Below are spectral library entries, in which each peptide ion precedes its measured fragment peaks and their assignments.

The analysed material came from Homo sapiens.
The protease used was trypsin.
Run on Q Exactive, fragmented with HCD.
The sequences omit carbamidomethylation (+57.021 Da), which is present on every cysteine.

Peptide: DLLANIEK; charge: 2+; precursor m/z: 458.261
[
(70.065) 197
(72.081) 196
(74.060) 61
(84.044) 66 imm E-H2O
(84.081) 120 imm K-NH3
(86.096) 999 imm L/I
(87.055) 47 imm N
(88.039) 45 a1
(89.059) 135
(91.058) 44
(92.663) 161
(101.071) 71
(110.071) 69
(119.049) 196
(120.080) 378
(125.689) 53
(125.699) 60
(125.708) 55
(125.720) 82
(129.065) 57
(129.101) 129 y1-H2O
(130.065) 58
(130.086) 78 y1-NH3
(131.070) 55
(133.085) 96
(136.075) 260
(147.112) 159 y1
(157.133) 62
(159.065) 275
(159.091) 95
(167.054) 178
(170.059) 64
(175.118) 94
(179.048) 91
(183.112) 73
(185.127) 60
(186.086) 74
(187.106) 48
(187.144) 71
(199.179) 107
(201.104) 71
(201.122) 950 a2
(215.138) 59
(225.023) 47
(225.041) 205
(227.174) 57
(228.132) 49
(229.117) 235 b2
(233.163) 55
(237.123) 101
(239.094) 190
(245.128) 79
(247.115) 134
(258.144) 77 y2-H2O
(276.155) 82 y2
(291.140) 47
(299.059) 103
(299.170) 140 internal LAN
(389.235) 74 y3
(423.218) 57
(503.278) 56 y4
(537.304) 45
(574.316) 169 y5
(687.399) 243 y6
]
Est. probability: 0.99